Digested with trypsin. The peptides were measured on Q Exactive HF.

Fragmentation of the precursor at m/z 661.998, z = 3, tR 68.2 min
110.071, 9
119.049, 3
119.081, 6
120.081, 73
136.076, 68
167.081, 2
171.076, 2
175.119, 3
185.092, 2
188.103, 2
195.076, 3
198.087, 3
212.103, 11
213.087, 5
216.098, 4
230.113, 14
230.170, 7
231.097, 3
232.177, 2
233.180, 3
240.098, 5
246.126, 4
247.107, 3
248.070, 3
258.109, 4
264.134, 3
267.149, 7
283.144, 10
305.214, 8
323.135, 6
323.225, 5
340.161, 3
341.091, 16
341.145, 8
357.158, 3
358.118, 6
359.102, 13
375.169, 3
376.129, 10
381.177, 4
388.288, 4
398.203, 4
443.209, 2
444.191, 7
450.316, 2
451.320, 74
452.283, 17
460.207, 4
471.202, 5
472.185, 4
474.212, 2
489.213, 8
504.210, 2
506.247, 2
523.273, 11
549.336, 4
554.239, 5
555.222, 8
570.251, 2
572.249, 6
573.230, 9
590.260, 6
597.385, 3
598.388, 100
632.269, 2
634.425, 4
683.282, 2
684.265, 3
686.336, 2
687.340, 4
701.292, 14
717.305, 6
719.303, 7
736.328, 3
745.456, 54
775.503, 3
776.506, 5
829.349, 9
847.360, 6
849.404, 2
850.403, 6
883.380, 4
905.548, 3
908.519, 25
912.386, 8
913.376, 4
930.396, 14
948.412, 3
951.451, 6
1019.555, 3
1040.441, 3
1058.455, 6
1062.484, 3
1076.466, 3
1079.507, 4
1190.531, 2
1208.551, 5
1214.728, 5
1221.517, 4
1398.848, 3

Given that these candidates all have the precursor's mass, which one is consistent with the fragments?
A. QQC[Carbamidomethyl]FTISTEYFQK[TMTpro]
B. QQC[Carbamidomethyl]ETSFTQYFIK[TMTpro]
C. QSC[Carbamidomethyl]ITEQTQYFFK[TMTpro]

C (QSC[Carbamidomethyl]ITEQTQYFFK[TMTpro]). The matched b and y ions number 1 for A, 1 for B and 12 for C.

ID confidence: 99%
Assignments:
  451.32 y1
  598.39 y2
  745.46 y3
  908.52 y4
  216.10 b2
  376.13 b3
  489.21 b4
  590.26 b5
  719.30 b6
  847.36 b7
  948.41 b8
  1076.47 b9
  1019.56 y5-NH3
  198.09 b2-H2O
  358.12 b3-H2O
  359.10 b3-NH3
  471.20 b4-H2O
  472.19 b4-NH3
  572.25 b5-H2O
  573.23 b5-NH3
  701.29 b6-H2O
  829.35 b7-H2O
  930.40 b8-H2O
  1058.46 b9-H2O
  1221.52 b10-H2O
  188.10 a2
  212.10 int(QT-H2O)
  213.09 int(TE-H2O)
  230.11 int(QT)
  231.10 int(TE)
  240.10 int(EQ-H2O)
  248.07 int(SC[Carbamidomethyl])
  258.11 int(EQ)
  357.16 int(C[Carbamidomethyl]IT-H2O)
  375.17 int(C[Carbamidomethyl]IT)
  460.21 int(TEQT)
  504.21 int(C[Carbamidomethyl]ITE)
  120.08 immonium F
  136.08 immonium Y
  305.21 whole tag